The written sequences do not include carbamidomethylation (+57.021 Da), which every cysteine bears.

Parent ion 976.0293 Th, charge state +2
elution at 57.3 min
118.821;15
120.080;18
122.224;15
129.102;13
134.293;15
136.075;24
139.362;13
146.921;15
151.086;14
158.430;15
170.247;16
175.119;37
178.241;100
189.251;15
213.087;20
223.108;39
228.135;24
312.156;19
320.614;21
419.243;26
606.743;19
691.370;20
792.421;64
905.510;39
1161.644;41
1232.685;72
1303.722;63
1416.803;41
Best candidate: SYGNLLAAE(+14.02)LLTSSLQTR, 0.40
Neutral mass: 1950.044 Da
Explained peaks:
1232.685	y11+
792.421	y7+
1303.722	y12+
1161.644	y10+
1416.803	y13+
905.510	y8+
223.108	a2+
175.119	y1+
228.135	internal NL
136.075	immonium Y
691.370	y6+

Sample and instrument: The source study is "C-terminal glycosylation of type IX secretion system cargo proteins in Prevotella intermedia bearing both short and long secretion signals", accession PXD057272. Sample: Prevotella intermedia ATCC 25611 = DSM 20706. Peptides were produced with trypsin as the protease. The instrument in this experiment was Orbitrap Fusion Lumos.